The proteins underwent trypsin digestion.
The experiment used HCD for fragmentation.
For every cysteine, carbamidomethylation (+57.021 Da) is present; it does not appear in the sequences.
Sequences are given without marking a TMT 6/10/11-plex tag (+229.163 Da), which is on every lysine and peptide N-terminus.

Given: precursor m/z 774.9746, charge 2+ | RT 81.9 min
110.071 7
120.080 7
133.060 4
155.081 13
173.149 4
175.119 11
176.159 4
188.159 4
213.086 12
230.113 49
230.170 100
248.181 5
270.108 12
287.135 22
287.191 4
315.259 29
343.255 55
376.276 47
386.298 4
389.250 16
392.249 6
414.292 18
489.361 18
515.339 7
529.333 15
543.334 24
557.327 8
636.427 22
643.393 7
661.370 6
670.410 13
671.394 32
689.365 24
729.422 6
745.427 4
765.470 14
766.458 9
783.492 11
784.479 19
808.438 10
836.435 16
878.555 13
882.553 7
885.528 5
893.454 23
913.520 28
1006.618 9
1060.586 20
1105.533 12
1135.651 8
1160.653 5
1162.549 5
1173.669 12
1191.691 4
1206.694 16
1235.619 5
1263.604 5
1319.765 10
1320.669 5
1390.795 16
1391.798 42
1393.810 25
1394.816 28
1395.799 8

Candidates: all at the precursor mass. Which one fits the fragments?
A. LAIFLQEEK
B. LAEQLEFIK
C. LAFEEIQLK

Option B. Matched b and y ions: 6 for A, 16 for B and 8 for C.

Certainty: 99%
What each peak is: 230.170 whole tag | 343.255 b1 | 376.276 y1 | 671.394 b4 | 315.259 a1 | 913.520 b6 | 543.334 b3 | 636.427 y3 | 1060.586 b7 | 784.479 b5 | 414.292 b2 | 489.361 y2 | 1206.694 y8 | 765.470 y4 | 878.555 y5 | 1173.669 b8 | 766.458 precursor-NH3++ | 1006.618 y6 | 1135.651 y7 | 643.393 a4 | 515.339 a3 | 120.080 F immonium | 885.528 a6 | 386.298 a2